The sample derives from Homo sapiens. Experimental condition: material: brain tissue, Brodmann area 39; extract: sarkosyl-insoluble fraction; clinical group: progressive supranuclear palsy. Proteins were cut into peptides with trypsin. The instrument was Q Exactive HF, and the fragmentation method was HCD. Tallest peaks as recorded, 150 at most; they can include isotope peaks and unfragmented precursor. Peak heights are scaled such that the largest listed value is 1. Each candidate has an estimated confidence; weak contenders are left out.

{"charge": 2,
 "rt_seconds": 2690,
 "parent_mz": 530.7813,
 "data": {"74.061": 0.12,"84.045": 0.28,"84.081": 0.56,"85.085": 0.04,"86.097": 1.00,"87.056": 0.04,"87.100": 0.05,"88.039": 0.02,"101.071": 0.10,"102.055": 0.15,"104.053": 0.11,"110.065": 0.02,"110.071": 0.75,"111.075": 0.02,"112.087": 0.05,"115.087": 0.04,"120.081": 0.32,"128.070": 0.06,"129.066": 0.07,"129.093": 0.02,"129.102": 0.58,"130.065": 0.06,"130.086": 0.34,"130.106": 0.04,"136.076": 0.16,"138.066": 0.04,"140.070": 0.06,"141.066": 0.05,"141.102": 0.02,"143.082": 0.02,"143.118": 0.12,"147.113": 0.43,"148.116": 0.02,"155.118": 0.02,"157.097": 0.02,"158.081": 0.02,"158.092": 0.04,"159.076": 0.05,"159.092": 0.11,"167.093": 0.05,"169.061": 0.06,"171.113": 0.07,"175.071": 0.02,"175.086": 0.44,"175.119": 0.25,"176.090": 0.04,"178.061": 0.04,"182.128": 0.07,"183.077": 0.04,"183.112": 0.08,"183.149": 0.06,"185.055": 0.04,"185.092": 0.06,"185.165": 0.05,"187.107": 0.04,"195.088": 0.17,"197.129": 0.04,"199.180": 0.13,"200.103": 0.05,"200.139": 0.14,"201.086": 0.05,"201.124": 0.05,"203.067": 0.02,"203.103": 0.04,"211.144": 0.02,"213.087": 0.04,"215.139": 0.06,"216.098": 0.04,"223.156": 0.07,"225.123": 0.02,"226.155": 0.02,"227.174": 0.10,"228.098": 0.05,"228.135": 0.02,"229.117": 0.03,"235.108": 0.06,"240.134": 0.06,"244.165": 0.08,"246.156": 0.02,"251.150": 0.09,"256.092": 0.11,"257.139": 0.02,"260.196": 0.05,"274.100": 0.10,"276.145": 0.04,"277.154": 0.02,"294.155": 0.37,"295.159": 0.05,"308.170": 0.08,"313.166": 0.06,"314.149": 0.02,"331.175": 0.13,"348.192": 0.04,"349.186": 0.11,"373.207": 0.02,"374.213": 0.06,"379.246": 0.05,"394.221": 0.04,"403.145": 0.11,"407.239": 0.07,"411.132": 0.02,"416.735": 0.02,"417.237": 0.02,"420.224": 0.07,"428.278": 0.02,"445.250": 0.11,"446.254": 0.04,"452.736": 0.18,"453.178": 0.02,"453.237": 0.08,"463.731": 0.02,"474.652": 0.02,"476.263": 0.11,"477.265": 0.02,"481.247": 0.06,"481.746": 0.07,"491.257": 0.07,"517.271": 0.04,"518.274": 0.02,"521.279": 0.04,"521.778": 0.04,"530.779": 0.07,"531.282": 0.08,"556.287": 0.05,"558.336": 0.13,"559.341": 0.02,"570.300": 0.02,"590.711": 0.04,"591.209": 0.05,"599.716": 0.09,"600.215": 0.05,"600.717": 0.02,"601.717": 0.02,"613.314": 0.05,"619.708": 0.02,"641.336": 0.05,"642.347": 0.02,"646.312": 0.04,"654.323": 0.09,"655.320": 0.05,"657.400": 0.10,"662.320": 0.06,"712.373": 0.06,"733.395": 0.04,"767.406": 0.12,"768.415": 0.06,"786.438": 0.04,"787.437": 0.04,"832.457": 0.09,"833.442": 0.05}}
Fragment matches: 147.113 is y1, 349.186 is y2, 420.224 is y3, 491.257 is y4, 654.323 is y5, 767.406 is y6, 452.736 is y7(2+), 481.247 is y8(2+), 157.097 is b2, 294.155 is b3, 407.239 is b4, 570.300 is b5, 641.336 is b6, 712.373 is b7, 130.086 is y1-NH3, 331.175 is y2-H2O, 276.145 is b3-H2O, 129.102 is a2, 379.246 is a4, 530.779 is prec(2+), 308.170 is int. GHL, 348.192 is int. LYA, 84.081 is imm(K-NH3), 86.097 is imm(L/I), 110.071 is imm(H), 136.076 is imm(Y), 159.092 is imm(W), 85.085 is imm(K-NH3) 13C, 87.100 is imm(L/I) 13C, 111.075 is imm(H) 13C, 130.106 is a2 13C, 148.116 is y1 13C, 295.159 is b3 13C, 453.237 is y7(2+) 13C, 481.746 is y8(2+) 13C, 531.282 is prec(2+) 13C, 768.415 is y6 13C
What it could be:
* VGHLYAAW[Oxidation]K, good
Modified residues: oxidation on W8 | Calculated mass: 1059.5502 Da | Share of listed intensity explained: 47% | Bond coverage: 8 of 8 | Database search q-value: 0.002 | Protein: Hyaluronan and proteoglycan link protein 2 (HAPLN2, Q9GZV7) | Location: 275-283 | Species: Homo sapiens